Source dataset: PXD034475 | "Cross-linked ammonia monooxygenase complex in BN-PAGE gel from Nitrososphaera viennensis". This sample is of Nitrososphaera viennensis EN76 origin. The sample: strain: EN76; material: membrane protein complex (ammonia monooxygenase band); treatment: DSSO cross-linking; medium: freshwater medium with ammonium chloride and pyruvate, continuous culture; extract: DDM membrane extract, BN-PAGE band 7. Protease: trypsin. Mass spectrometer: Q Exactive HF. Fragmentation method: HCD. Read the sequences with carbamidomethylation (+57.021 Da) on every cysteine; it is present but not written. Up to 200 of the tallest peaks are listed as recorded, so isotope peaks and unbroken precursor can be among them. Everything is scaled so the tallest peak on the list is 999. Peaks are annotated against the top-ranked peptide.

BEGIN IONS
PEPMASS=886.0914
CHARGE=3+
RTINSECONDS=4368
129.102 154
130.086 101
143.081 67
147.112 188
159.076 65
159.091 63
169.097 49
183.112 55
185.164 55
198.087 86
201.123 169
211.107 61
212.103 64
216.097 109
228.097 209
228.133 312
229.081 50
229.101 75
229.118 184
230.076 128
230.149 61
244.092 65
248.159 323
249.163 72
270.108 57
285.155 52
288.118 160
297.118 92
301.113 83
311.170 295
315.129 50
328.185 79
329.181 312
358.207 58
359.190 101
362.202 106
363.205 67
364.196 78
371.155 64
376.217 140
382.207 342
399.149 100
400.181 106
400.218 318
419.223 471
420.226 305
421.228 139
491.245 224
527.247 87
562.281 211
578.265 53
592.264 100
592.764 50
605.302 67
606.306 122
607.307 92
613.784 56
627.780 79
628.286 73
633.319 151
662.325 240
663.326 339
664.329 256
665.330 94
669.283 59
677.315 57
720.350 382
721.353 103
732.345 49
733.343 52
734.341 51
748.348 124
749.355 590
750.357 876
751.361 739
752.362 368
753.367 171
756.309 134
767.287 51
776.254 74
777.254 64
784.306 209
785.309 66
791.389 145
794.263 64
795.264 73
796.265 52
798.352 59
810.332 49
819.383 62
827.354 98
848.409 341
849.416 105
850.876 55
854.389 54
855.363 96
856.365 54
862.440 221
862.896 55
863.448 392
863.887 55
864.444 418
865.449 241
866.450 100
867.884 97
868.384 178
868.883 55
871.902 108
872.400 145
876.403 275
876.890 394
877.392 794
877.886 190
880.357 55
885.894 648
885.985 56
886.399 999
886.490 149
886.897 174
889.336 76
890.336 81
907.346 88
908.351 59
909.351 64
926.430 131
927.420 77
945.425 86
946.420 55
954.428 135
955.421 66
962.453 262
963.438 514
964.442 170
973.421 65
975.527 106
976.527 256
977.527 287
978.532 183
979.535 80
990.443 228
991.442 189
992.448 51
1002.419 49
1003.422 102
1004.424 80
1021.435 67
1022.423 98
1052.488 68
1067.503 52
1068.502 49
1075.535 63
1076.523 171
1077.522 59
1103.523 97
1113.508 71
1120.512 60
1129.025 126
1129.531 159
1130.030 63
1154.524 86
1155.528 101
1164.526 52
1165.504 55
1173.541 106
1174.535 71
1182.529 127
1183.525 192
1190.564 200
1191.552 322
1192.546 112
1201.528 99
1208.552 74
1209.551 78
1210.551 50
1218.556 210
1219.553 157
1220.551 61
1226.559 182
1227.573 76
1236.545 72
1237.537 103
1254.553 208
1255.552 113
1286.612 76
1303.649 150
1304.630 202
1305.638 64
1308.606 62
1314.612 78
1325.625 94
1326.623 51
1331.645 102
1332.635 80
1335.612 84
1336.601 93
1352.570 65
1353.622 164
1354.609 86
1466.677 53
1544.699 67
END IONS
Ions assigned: 129.102 y1-H2O+, 130.086 y1-NH3+, 147.112 y1+, 198.087 int GAS-H2O, 211.107 b2-NH3+, 216.097 int GAS, 228.133 b2+, 230.076 int GDG, 230.149 y2-H2O+, 248.159 y2+, 249.163 y2+ isotope, 285.155 int LNG, 301.113 int NDA, 311.170 b3-H2O+, 315.129 int ADQ, 328.185 int VID, 329.181 b3+, 358.207 y3-H2O+, 359.190 y3-NH3+, 376.217 y3+, 382.207 b4-H2O+, 399.149 int PT(+27.99)GD, 400.181 int VNDA, 400.218 b4+, 491.245 y4+, 562.281 y5+, 633.319 y6+, 720.350 y7+, 721.353 y7+ isotope, 791.389 y8+, 848.409 y9+, 849.416 y9+ isotope, 945.425 y10-NH3+, 962.453 y10+, 1075.535 y11+, 1120.512 y23-NH3++, 1129.025 y23++, 1129.531 y23++ isotope, 1130.030 y23++ 2nd isotope, 1155.528 a12+, 1165.504 b12-H2O+, 1173.541 y12-NH3+, 1174.535 y12-NH3+ isotope, 1183.525 b12+, 1190.564 y12+, 1226.559 a13+, 1227.573 a13+ isotope, 1236.545 b13-H2O+, 1237.537 b13-NH3+, 1254.553 b13+, 1255.552 b13+ isotope, 1286.612 y13-NH3+, 1303.649 y13+, 1325.625 a14+, 1326.623 a14+ isotope, 1335.612 b14-H2O+, 1336.601 b14-NH3+, 1353.622 b14+
Sequence: INTAPT(+27.99)GDGVNDAVIDLNGASAADQTK
Certainty: favoured
Alternative assignments: none
Observed mass: 2655.252 Da